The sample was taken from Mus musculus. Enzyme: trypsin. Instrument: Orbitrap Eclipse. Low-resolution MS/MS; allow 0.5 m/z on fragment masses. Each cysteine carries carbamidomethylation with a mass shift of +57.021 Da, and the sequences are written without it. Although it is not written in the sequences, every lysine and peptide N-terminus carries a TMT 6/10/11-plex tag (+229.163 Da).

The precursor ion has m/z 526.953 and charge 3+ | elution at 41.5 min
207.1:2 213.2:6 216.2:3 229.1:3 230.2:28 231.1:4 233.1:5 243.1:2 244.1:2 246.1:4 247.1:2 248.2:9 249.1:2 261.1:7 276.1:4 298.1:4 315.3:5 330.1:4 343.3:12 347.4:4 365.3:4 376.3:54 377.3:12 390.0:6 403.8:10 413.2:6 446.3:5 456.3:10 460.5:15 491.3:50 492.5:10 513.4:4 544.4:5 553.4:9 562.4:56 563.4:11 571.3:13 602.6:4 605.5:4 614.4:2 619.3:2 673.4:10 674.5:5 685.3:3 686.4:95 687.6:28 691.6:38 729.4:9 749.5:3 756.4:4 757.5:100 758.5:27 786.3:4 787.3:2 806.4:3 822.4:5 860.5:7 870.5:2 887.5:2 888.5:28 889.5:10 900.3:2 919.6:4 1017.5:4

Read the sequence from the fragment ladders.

Precursor (3+) at m/z 526.953: neutral mass 1577.837 Da.

Take water plus a proton (19.018) as the start and read the y series from the C-terminus:
y1 376.3: +357.3 = K(+229.16)
y2 491.3: +115.0 = D
y3 562.4: +71.1 = A
y4 691.6: +129.2 = E
y5 822.4: +130.8 = M
The last y ion falls 756.4 short of MH+, which corresponds to an unresolved gap

From a start of one proton (1.007), the b ions read from the N-terminal end:
b1 343.3: +342.3 = L/I with the terminal +229.16
b2 456.3: +113.0 = L/I
b3 571.3: +115.0 = D
b4 686.4: +115.1 = D
b5 757.5: +71.1 = A
b6 888.5: +131.0 = M
b7 1017.5: +129.0 = E
From the last b ion to the whole peptide (MH+ - H2O): 543.3 = possibly K(+229.16) + W (order not shown)

matched_peptide = LLDDAMEADK; calculated_mass = 1577.838 Da. Caveat: nothing in these steps tells L from I.

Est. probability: 0.99
Peaks accounted for:
* 246.1 = y2(2+)
* 315.3 = a1
* 343.3 = b1
* 376.3 = y1
* 377.3 = y1 M+1
* 456.3 = b2
* 491.3 = y2
* 492.5 = y2 M+1
* 553.4 = y8-18(2+) or b3-18
* 562.4 = y3
* 563.4 = y3 M+1
* 571.3 = b3
* 673.4 = y4-18
* 674.5 = y4-18 M+1
* 686.4 = b4
* 691.6 = y4
* 729.4 = a5
* 757.5 = b5
* 758.5 = b5 M+1
* 822.4 = y5
* 888.5 = b6
* 889.5 = b6 M+1
* 1017.5 = b7